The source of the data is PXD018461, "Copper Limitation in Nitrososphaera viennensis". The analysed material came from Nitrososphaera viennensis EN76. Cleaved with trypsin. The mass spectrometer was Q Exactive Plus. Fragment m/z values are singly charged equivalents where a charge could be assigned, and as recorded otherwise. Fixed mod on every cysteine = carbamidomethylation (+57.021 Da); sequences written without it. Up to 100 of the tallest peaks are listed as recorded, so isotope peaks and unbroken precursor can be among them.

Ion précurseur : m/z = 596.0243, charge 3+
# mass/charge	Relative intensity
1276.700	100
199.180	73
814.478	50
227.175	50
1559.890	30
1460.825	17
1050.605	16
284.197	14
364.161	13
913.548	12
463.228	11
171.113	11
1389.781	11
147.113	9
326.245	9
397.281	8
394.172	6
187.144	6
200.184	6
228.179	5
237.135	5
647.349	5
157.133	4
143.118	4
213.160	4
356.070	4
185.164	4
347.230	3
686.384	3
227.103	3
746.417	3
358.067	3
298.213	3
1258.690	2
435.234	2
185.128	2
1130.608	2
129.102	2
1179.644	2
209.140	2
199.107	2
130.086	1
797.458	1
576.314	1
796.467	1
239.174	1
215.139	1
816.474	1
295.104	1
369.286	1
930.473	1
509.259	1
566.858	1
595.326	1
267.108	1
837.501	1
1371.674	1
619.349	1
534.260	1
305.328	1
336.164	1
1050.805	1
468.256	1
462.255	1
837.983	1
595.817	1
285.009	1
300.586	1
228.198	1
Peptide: LLVAIPEHVPVRDSIK (almost certain)
PTMs: none
Formula: C82H140N22O22
Calculated monoisotopic mass: 1785.0513 Da
Matched intensity: 91%
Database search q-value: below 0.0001
Source protein: Succinyl-CoA ligase (ADP-forming) alpha subunit (sucD, A0A060HH43)
Precursor neutral mass: 1785.051 Da
Residues the ladder does not order: P10-R12, S14-I15
Fragment assignments: 129.102 = y1-H2O, 130.086 = y1-NH3, 143.118 = internal-VA-CO, 147.113 = y1, 157.133 = internal-AI-CO, 171.113 = internal-VA, 185.128 = internal-AI, 185.164 = internal-LV-CO, 199.107 = internal-PE-CO, 199.180 = a2, 200.184 = a2 iso1, 209.140 = internal-HV-CO, 213.160 = internal-LV, 227.103 = internal-PE, 227.175 = b2, 228.179 = b2 iso1, 237.135 = internal-HV, 267.108 = internal-EH, 284.197 = internal-LVA, 326.245 = b3, 347.230 = y3, 364.161 = internal-PEH, 369.286 = a4, 397.281 = b4, 462.255 = y4, 463.228 = internal-PEHV, 468.256 = internal-PVRD, 686.384 = y12-H2O²⁺, 796.467 = y7-H2O, 797.458 = y7-NH3, 814.478 = y7, 913.548 = y8, 1050.605 = y9, 1179.644 = y10, 1258.690 = y11-H2O, 1276.700 = y11, 1389.781 = y12, 1460.825 = y13, 1559.890 = y14